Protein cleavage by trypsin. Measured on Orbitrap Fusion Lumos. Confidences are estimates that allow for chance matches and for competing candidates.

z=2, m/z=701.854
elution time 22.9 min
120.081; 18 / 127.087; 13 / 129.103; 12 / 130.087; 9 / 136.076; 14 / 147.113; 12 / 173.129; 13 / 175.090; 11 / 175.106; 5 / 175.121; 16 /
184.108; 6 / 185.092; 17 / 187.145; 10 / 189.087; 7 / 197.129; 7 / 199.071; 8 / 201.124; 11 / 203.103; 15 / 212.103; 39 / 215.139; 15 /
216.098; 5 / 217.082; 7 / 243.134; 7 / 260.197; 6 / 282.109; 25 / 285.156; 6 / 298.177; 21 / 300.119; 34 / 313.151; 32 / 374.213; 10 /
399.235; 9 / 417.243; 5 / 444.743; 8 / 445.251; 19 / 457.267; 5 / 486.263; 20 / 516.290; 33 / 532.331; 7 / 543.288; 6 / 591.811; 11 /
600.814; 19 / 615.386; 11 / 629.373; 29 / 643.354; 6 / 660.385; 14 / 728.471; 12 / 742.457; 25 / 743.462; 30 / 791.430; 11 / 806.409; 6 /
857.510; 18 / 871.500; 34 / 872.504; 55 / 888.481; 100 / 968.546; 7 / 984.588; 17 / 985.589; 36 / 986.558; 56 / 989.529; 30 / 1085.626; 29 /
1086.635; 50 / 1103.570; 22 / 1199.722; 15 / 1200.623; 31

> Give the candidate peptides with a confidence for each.
AMPNTPMQMLLR
Confidence in the match: almost certain

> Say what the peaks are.
175.090 [a2]; 175.121 [y1]; 313.151 [int(PNT)]; 444.743 [y7^2]; 486.263 [y8-H2O^2]; 532.331 [y4]; 543.288 [y9-H2O^2]; 591.811 [y10-H2O^2]; 600.814 [y10^2]; 643.354 [y5-NH3]; 660.385 [y5]; 791.430 [y6]; 888.481 [y7]; 989.529 [y8]; 1103.570 [y9]; 1200.623 [y10]
Probably co-isolated: TTLTLELIAAAQR, charge 2, m/z 700.91; its peaks: 203.103 [b2]; 374.213 [y3]; 445.251 [y4]; 516.290 [y5]; 629.373 [y6]; 742.457 [y7]; 871.500 [y8]; 984.588 [y9]; 1085.626 [y10]